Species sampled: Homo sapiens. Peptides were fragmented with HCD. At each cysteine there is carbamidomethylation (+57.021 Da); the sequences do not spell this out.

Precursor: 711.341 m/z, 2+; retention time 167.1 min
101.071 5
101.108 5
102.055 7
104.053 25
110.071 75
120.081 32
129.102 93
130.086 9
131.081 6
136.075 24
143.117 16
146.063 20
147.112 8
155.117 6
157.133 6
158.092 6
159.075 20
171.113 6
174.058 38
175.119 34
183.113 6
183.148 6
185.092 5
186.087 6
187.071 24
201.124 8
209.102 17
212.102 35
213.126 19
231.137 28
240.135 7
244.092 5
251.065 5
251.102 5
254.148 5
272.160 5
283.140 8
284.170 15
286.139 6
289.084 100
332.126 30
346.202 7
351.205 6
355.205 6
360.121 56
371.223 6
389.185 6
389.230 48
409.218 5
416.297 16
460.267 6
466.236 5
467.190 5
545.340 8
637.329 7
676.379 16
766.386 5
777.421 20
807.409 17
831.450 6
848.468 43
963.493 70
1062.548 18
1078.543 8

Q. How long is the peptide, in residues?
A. Number of residues: 12.

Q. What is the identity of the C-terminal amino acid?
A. That is arginine (R).

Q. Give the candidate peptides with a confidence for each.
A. [Acetyl]-MDAVDATMEKLR
How sure: 0.99

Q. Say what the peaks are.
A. 101.108 -> immonium K | 102.055 -> immonium E | 104.053 -> immonium M | 143.117 -> internal-AV-CO | 146.063 -> a1 | 158.092 -> y1-NH3 | 159.075 -> internal-DA-CO | 171.113 -> internal-AV | 174.058 -> b1 | 175.119 -> y1 | 187.071 -> internal-DA | 286.139 -> internal-DAV | 289.084 -> b2 | 332.126 -> a3 | 360.121 -> b3 | 389.185 -> internal-MEK | 416.297 -> y3 | 545.340 -> y4 | 676.379 -> y5 | 777.421 -> y6 | 848.468 -> y7 | 963.493 -> y8 | 1062.548 -> y9

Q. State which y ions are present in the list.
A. y1, y3, y4, y5, y6, y7, y8 and y9.

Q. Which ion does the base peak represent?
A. The identity of the m/z 289.084 peak is b2: the first 2 residues (MD), charge 1+.

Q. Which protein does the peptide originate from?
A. Calcyphosin (CAPS, Q13938), residues 87 to 98.

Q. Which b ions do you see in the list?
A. b1, b2 and b3.